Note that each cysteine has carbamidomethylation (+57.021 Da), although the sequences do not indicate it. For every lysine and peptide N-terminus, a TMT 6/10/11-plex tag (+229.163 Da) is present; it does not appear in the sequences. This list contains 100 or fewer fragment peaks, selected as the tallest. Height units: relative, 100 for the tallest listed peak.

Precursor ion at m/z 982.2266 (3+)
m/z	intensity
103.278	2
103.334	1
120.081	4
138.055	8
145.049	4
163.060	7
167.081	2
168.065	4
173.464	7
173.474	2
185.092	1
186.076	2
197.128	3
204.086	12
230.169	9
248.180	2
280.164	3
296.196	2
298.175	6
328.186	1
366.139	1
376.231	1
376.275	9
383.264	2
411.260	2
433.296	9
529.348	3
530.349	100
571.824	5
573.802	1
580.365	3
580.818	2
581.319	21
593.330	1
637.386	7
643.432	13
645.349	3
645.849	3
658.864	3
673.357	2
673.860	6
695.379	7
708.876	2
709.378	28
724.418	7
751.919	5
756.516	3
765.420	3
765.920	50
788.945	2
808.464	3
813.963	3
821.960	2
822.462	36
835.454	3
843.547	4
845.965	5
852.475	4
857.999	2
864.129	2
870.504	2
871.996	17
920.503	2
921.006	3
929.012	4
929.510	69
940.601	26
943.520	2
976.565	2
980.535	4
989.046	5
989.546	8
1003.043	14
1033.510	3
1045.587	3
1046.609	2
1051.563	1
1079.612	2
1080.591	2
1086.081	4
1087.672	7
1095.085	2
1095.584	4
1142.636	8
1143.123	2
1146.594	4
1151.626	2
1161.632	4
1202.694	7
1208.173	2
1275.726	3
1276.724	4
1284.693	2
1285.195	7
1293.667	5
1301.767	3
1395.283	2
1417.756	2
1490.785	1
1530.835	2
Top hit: GICKEDQGALLVDFPSLIPGK (99%)
Molecular formula: C125[13C]12H225N28[15N]3O37S
Monoisotopic mass: 2943.6712 Da
Precursor mass error: -4.5 ppm
Explained intensity: 71%
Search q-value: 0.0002
Measured neutral mass: 2943.658 Da
Order not fixed by the main ion series: G1-E5
Labelled peaks: 376.275 (y1); 433.296 (y2); 530.349 (y3); 643.432 (y4); 756.516 (y5); 843.547 (y6); 940.601 (y7); 1087.672 (y8); 1202.694 (y9); 1301.767 (y10); 1046.609 (b5); 1161.632 (b6); 581.319 (b6++); 645.349 (b7++); 673.860 (b8++); 1417.756 (b9); 709.378 (b9++); 1530.835 (b10); 765.920 (b10++); 822.462 (b11++); 871.996 (b12++); 929.510 (b13++); 1003.043 (b14++); 1051.563 (b15++); 1095.085 (b16++); 1151.626 (b17++); 1208.173 (b18++); 1285.195 (b20++); 920.503 (b13-H2O++); 1086.081 (b16-H2O++); 1143.123 (b17-NH3++); 167.081 (PS-H2O internal); 185.092 (PS internal); 280.164 (PSL-H2O internal); 298.175 (PSL internal); 328.186 (LVD internal); 411.260 (PSLI internal); 120.081 (immonium F); 230.169 (whole tag); 645.849 (b7++ M+1); 921.006 (b13-H2O++ M+1); 1095.584 (b16++ M+1)

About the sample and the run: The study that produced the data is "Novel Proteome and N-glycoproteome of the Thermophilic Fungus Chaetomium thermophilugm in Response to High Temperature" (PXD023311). Species: Thermochaetoides thermophila. Conditions of this sample: strain: CGMCC 3.17990; material: mycelium; medium: CCM medium; time: 3 days growth; temperature: 30, 50 and 55 °C mixed in one TMT set; fraction: 15. Digestion enzyme: trypsin. The instrument was Q Exactive Plus, and the fragmentation method was HCD.